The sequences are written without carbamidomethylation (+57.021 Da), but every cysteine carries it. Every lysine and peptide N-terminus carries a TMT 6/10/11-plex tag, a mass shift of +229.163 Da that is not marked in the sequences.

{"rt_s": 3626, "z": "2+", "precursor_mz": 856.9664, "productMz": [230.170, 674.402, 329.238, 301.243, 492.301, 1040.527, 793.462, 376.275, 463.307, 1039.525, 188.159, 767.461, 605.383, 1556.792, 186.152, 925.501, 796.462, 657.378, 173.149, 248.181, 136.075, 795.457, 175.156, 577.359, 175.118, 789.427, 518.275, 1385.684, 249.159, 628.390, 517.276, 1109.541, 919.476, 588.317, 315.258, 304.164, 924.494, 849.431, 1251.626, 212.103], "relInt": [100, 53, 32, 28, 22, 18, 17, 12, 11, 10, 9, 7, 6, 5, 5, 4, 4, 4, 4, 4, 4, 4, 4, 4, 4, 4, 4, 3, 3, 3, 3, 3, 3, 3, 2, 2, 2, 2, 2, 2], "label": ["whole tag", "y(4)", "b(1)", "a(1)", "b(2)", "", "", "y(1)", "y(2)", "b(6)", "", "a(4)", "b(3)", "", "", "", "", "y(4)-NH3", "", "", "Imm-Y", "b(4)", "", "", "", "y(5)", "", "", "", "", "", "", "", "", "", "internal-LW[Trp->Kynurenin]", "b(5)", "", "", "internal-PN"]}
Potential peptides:
  VYLW[Trp->Kynurenin]EDPNSK	fairly high, 90%
Mass error: -0.3 ppm
Matched intensity: 73%
Bonds covered: 8 of 9
Protein match: Fatty acid synthase (Fasn, P19096)
Residues: 958-967
Neutral mass: 1711.918 Da

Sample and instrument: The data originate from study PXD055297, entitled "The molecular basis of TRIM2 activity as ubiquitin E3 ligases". The study's record names Homo sapiens and Mus musculus. The sample: method: TMT isobaric labelling, high pH reversed-phase fractionation, nanoLC-MS/MS DDA; fraction: fraction 3. Digestion: trypsin. The technique used to fragment the peptides was HCD.